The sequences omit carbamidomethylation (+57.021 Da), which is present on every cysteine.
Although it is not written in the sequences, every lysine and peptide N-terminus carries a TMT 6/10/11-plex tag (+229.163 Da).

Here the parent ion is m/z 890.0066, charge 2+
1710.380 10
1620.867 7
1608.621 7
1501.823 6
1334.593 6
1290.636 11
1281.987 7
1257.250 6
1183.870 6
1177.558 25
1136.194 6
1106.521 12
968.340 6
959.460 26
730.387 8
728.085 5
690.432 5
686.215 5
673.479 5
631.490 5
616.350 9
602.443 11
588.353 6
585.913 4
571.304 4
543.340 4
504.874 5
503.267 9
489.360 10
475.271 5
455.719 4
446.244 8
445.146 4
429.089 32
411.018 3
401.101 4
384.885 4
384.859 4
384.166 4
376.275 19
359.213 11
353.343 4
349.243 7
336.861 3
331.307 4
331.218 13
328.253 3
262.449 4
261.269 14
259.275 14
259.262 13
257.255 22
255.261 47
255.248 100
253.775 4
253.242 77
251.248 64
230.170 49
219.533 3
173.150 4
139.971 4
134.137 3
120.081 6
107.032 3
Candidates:
#1 ESGLNNDFALLK | very high
Modifications: only the fixed ones
Chemical formula: C74[13C]8H133N17[15N]2O24
Mass error: +0.4 ppm
Share of listed intensity explained: 30%
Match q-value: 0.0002
Observed mass: 1777.999 Da
Stretches of unproven order: N6-D7
Interpreted peaks:
1710.380 10 = ?
1620.867 7 = ?
1608.621 7 = ?
1501.823 6 = ?
1334.593 6 = ?
1290.636 11 = b10
1281.987 7 = ?
1257.250 6 = ?
1183.870 6 = ?
1177.558 25 = b9
1136.194 6 = ?
1106.521 12 = b8
968.340 6 = ?
959.460 26 = b7
730.387 8 = b5
728.085 5 = ?
690.432 5 = ?
686.215 5 = ?
673.479 5 = y4
631.490 5 = ?
616.350 9 = b4
602.443 11 = y3
588.353 6 = a4
585.913 4 = ?
571.304 4 = ?
543.340 4 = ?
504.874 5 = ?
503.267 9 = b3
489.360 10 = y2
475.271 5 = a3
455.719 4 = ?
446.244 8 = b2
445.146 4 = ?
429.089 32 = ?
411.018 3 = ?
401.101 4 = ?
384.885 4 = ?
384.859 4 = ?
384.166 4 = ?
376.275 19 = y1
359.213 11 = b1
353.343 4 = ?
349.243 7 = ?
336.861 3 = ?
331.307 4 = ?
331.218 13 = a1
328.253 3 = ?
262.449 4 = ?
261.269 14 = ?
259.275 14 = ?
259.262 13 = ?
257.255 22 = ?
255.261 47 = ?
255.248 100 = ?
253.775 4 = ?
253.242 77 = ?
251.248 64 = ?
230.170 49 = whole tag
219.533 3 = ?
173.150 4 = ?
139.971 4 = ?
134.137 3 = ?
120.081 6 = immonium F
107.032 3 = ?

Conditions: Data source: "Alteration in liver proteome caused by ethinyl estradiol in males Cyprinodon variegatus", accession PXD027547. Species of origin: Cyprinodon variegatus. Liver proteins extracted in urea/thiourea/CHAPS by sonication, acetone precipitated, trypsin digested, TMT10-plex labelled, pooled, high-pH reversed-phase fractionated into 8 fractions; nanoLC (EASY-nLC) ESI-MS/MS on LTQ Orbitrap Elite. Sample details: run type: fraction series; material: liver; sex: male; TMT mix: 5 ethinyl estradiol 100 ng/L pools and 5 solvent control (DMSO) pools; time: 7 days exposure. Digestion of the proteins employed trypsin. MS used: LTQ Orbitrap Elite.